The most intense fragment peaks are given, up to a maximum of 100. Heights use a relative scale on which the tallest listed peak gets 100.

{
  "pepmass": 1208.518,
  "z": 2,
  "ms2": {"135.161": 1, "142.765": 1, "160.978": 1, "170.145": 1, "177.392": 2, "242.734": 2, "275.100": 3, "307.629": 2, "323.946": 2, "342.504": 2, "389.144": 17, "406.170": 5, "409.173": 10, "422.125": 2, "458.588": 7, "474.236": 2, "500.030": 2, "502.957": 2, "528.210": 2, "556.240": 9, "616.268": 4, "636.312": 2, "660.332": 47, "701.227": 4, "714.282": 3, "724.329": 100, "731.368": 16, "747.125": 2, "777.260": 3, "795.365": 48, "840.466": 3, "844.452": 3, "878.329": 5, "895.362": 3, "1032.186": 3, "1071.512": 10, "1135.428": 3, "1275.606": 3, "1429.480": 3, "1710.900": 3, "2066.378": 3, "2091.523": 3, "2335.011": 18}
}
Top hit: QYNLDNM[Oxidation]MDGFYIAPAFM[Oxidation]DK (probable, 90%)
Modified residues: oxidation on M7 and oxidation on M18
Elemental formula: C107H154N24O34S3
Matched intensity: 77%
Bond coverage: 8 of 19
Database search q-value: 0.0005
Precursor neutral mass: 2415.021 Da
Order taken from the database: Q1-N3, L4-M7, M8-D9, G10-F11, Y12-I13, P15-A16, M18-K20
Explained peaks:
b2-NH3 275.100
b3-NH3 389.144
b3 406.170
y3 409.173
y4 556.240
b5-H2O 616.268
y6-CH4SO 660.332
y6 724.329
y7-CH4SO 731.368
y7 795.365
y8-CH4SO 844.452
b7-NH3 878.329
b7 895.362
y9 1071.512
y11 1275.606

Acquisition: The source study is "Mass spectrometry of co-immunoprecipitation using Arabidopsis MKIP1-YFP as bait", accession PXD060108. Source species: Arabidopsis thaliana. Sample details: strain: Col-0; extract: anti-YFP co-immunoprecipitate. Digestion protease: trypsin. Analysis was carried out on Q Exactive. Fragment m/z values are singly charged equivalents where a charge could be assigned, and as recorded otherwise.